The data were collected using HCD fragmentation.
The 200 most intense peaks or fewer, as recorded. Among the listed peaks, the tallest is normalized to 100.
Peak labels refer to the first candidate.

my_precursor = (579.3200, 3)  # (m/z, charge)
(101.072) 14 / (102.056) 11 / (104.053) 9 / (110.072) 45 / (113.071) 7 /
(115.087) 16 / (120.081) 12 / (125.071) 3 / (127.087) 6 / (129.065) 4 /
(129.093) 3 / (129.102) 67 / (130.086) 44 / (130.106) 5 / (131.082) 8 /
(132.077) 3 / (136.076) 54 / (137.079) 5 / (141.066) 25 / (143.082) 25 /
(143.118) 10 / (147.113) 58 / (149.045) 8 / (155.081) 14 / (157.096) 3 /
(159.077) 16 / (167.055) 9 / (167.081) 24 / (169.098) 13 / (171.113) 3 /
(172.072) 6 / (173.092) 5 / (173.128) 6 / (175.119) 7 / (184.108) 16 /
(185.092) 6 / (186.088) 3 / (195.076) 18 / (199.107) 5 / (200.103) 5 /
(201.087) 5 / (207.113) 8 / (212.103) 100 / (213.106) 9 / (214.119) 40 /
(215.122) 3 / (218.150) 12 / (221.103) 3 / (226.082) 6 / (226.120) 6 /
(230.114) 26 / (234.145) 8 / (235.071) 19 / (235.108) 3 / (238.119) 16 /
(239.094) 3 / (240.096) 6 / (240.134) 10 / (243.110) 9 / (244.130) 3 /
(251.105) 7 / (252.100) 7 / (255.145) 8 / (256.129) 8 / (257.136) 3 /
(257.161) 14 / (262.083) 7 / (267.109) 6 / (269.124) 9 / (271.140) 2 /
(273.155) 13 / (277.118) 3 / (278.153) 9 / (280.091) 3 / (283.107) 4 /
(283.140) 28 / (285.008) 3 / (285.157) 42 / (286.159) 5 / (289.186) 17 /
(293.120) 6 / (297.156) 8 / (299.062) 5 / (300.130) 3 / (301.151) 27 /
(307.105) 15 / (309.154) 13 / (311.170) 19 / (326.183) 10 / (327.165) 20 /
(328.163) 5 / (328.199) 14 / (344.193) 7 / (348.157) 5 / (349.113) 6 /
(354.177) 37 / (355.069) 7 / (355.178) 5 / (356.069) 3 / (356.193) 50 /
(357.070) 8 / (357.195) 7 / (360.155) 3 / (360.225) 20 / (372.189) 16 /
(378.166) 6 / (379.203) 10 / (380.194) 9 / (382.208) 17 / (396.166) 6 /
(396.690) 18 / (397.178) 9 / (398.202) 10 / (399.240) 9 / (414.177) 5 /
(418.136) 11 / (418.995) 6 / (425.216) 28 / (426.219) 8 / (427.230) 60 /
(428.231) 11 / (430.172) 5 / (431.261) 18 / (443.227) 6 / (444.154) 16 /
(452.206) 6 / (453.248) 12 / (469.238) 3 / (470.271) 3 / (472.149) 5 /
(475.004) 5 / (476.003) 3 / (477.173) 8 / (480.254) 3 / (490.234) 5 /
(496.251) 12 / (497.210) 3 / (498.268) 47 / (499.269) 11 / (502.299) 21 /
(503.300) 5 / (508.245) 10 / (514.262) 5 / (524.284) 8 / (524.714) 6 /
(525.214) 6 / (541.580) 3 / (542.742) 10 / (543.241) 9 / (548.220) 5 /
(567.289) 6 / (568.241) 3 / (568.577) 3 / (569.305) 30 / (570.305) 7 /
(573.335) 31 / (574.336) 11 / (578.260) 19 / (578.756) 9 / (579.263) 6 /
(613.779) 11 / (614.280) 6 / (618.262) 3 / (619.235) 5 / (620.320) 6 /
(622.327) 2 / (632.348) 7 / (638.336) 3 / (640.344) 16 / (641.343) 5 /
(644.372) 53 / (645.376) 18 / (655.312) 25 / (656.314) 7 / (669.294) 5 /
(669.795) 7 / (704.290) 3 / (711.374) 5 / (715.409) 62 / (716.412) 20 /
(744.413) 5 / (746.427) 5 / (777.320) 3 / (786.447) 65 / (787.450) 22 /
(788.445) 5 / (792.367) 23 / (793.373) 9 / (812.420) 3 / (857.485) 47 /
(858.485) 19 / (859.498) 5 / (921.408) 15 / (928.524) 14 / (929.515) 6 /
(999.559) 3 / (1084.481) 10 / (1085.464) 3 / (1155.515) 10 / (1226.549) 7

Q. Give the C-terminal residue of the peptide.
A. Lysine, symbol K.

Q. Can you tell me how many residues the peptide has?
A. 22 residues.

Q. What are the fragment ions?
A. a1 at 113.071; y1-H2O at 129.102; y1-NH3 at 130.086; y1-H2O 13C at 130.106; b1 at 141.066; y1 at 147.113; a2 at 184.108; b2 at 212.103; b2 13C at 213.106; int. AAA at 214.119; int. AAA 13C at 215.122; y2 at 218.150; a3 at 255.145; b3 at 283.140; int. AAAA at 285.157; int. AAAA 13C at 286.159; y3 at 289.186; a4 at 326.183; b4 at 354.177; b4 13C at 355.178; y4 at 360.225; b5 at 425.216; b5 13C at 426.219; y5 at 431.261; y12-NH3^2 at 470.271; b6 at 496.251; y6 at 502.299; y6 13C at 503.300; b7 at 567.289; y7 at 573.335; y7 13C at 574.336; b8-H2O at 620.320; y8 at 644.372; y8 13C at 645.376; y9 at 715.409; y9 13C at 716.412; y10 at 786.447; y10 13C at 787.450

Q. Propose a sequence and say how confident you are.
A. (+43.01)-PAAAAAAAAAAVAAAAAAAAAK, confident, 98%